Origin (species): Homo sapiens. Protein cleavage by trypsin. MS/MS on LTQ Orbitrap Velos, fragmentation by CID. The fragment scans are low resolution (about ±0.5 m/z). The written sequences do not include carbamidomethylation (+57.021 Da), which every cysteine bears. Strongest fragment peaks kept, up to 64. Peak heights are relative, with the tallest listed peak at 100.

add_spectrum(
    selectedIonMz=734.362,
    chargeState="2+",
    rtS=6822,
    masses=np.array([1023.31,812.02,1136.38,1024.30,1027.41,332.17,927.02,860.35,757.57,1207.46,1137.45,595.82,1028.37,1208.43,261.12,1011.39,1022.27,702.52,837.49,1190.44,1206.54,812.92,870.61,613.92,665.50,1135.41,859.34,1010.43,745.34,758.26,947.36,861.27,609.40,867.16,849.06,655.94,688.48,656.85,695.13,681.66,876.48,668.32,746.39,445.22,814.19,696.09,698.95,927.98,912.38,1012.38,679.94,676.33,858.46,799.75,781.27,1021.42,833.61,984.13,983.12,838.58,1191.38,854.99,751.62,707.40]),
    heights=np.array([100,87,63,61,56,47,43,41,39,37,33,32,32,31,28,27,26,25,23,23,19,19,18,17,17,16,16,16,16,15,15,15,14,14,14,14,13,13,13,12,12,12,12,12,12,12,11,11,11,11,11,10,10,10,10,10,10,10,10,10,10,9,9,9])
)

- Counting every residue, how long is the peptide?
  Peptide length = 13 residues.

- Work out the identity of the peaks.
  y7 at 745.34 | y8 +D at 860.35 | y9 +Y at 1023.31 | y10 +I at 1136.38 | y11 +A at 1207.46 | b2 +M(ox)L at 261.12 | b3 +A at 332.17 | b4 +I at 445.22 | y11-NH3 at 1190.44 | y8 M+1 at 861.27 | y9 M+1 at 1024.30 | y10 M+1 at 1137.45 | y11-NH3 M+1 at 1191.38 | y11 M+1 at 1208.43

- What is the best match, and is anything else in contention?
  M(ox)LAIYDGFDGFAK(+4)
Est. probability: 99%

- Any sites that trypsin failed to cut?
  It has none.

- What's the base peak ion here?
  m/z 1023.31 is labelled y9, which refers to the last 9 residues (YDGFDGFAK), charge 1+.